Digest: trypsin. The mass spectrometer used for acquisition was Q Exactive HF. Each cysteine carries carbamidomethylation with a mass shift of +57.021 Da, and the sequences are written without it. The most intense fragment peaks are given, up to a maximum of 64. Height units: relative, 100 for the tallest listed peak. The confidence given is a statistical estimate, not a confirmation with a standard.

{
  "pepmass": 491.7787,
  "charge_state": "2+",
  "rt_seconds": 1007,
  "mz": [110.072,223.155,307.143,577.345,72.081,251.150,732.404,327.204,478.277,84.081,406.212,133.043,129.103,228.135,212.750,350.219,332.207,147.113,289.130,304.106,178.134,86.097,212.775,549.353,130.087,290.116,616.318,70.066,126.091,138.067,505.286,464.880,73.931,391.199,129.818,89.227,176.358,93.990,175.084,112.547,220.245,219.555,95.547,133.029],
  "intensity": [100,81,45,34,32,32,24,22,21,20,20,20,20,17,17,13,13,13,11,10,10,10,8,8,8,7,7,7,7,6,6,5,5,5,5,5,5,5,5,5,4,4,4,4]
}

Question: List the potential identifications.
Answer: HIVQVVCK (0.99)

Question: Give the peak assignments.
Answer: 147.113 is y1, 307.143 is y2, 406.212 is y3, 505.286 is y4, 732.404 is y6, 251.150 is b2, 350.219 is b3, 478.277 is b4, 577.345 is b5, 129.103 is y1-H2O, 130.087 is y1-NH3, 289.130 is y2-H2O, 290.116 is y2-NH3, 616.318 is y5-NH3, 332.207 is b3-H2O, 223.155 is a2, 549.353 is a5, 228.135 is int VQ, 327.204 is int VQV, 72.081 is imm. V, 84.081 is imm. K-NH3, 86.097 is imm. L/I, 110.072 is imm. H, 133.043 is imm. C(cam)

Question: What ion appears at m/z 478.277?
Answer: The annotation at m/z 478.277 is b4, which stands for the first 4 residues (HIVQ), charge 1+.

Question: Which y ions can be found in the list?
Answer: y1, y2, y3, y4 and y6.

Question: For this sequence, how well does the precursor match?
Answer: The calculated value is m/z 491.7788, and the resulting error is -0.1 ppm.

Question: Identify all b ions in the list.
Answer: b2, b3, b4 and b5.